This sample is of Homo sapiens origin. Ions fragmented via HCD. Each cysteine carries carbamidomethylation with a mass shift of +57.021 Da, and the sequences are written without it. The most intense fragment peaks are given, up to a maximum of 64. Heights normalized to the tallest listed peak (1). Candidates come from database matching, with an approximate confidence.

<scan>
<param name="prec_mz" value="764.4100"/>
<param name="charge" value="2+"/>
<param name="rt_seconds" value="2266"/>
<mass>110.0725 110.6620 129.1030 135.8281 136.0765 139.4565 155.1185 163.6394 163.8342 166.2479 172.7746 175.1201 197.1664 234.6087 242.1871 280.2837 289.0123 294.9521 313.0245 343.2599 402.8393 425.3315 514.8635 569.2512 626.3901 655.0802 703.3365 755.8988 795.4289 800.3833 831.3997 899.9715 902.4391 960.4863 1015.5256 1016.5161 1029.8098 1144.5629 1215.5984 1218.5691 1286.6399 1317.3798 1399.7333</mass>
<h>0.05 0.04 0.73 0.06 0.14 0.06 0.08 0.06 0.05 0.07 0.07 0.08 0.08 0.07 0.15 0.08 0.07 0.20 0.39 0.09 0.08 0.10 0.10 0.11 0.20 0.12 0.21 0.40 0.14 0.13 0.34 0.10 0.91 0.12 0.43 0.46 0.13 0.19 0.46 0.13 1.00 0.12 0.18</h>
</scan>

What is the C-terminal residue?
R (arginine).

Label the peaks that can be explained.
175.1201 y1 +R, 703.3365 y6, 831.3997 y7 +Q, 902.4391 y8 +A, 1015.5256 y9 +I, 1144.5629 y10 +E, 1215.5984 y11 +A, 1286.6399 y12 +A, 1399.7333 y13 +I, 242.1871 b2 +KI, 626.3901 b6, 755.8988 precursor-NH3++

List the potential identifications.
KIAAEIAQAEEQAR - probable

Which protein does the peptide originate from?
SWI/SNF-related matrix-associated actin-dependent regulator of chromatin subfamily E member 1 (SMARCE1, Q969G3), residues 284 to 297.

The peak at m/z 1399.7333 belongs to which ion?
The ion y13 gives the peak at m/z 1399.7333; it corresponds to the last 13 residues (IAAEIAQAEEQAR), charge 1+.

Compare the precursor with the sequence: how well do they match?
The mass error is +0.1 ppm, as the calculated m/z is 764.4099.

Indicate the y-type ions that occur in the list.
y1, y6, y7, y8, y9, y10, y11, y12 and y13.